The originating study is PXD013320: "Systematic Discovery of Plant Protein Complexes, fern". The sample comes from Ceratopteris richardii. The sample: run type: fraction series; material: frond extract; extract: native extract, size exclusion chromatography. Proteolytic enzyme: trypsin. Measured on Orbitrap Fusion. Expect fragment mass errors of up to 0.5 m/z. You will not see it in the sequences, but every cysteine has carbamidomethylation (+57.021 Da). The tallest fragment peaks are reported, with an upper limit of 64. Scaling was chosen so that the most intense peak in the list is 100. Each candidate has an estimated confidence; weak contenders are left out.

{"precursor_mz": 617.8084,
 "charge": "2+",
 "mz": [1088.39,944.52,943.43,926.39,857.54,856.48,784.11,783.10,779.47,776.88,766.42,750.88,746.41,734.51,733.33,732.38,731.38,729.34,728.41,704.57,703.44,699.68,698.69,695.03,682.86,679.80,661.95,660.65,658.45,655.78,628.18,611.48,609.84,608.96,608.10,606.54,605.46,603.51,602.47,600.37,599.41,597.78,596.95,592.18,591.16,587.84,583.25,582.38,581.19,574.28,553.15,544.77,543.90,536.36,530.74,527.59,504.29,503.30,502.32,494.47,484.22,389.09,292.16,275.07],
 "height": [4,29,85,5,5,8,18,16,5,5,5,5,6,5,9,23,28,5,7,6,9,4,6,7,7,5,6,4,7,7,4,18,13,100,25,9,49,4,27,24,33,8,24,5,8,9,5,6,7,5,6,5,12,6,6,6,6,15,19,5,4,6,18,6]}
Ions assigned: 275.07 = b2-NH3; 292.16 = b2; 494.47 = y4; 581.19 = y5; 608.96 = precursor-H2O 2+; 728.41 = y6; 856.48 = y7; 857.54 = y7 iso1; 926.39 = y8-NH3; 943.43 = y8; 944.52 = y8 iso1; 1088.39 = b9
Call: YQSQFSSFIK - secure
Modifications: none | Formula: C58H83N13O17 | Precursor error: -0.6 ppm | Share of listed intensity explained: 33% | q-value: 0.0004 | From protein: Large ribosomal subunit protein uL18 C-terminal eukaryotes domain-containing protein (KP509_24G049300, A0A8T2RV76) | Taxon: Ceratopteris richardii | Precursor neutral mass: 1233.602 Da